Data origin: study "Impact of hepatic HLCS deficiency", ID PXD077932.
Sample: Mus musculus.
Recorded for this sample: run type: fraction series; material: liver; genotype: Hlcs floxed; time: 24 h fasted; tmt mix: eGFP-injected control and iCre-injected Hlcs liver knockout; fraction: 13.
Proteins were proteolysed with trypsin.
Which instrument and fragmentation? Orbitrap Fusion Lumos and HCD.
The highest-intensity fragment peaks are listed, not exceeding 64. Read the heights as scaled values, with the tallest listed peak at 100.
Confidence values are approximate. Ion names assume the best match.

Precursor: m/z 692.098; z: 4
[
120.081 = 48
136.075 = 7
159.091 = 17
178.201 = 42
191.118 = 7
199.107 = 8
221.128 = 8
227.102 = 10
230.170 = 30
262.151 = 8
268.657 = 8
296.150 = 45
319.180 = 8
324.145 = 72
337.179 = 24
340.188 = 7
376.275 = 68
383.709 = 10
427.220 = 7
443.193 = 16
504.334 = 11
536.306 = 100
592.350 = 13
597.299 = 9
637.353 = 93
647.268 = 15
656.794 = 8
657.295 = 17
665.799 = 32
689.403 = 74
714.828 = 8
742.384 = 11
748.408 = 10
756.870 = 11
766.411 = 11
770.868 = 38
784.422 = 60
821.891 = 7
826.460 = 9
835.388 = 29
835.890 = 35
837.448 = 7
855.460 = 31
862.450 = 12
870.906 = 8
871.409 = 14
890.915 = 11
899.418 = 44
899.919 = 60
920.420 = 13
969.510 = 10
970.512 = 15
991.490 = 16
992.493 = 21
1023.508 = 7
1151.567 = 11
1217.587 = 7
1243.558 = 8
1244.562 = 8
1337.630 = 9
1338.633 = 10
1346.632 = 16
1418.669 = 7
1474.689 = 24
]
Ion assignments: 376.275 y_1, 536.306 y_2, 268.657 y_2++, 637.353 y_3, 319.180 y_3++, 784.422 y_4, 855.460 y_5, 324.145 b_2, 647.268 b_5, 1243.558 b_10, 665.799 b_11++, 770.868 b_13++, 835.388 b_14++, 870.906 b_15++, 899.418 b_16++, 766.411 y_4-H2O, 383.709 y_4-H2O++, 837.448 y_5-H2O, 443.193 b_3-H2O, 656.794 b_11-H2O++, 296.150 a_2, 340.188 int(PLE), 427.220 int(SPLE), 120.081 imm F, 159.091 imm W, 230.170 whole tag, 835.890 b_14++ isotope, 871.409 b_15++ isotope, 899.919 b_16++ isotope, 1244.562 b_10 isotope
Ranked matches:
- HWHADLRPDDSPLEAGLAFTC[Carbamidomethyl]K[TMT6plex]: almost certain, 99%
Chemical formula: C120[13C]4H186N33[15N]O36S
Calculated monoisotopic mass: 2764.3594 Da
Share of listed intensity explained: 66%
Protein match: Sarcosine dehydrogenase, mitochondrial (Sardh, Q99LB7)
Protein positions: 780-801
Organism: Mus musculus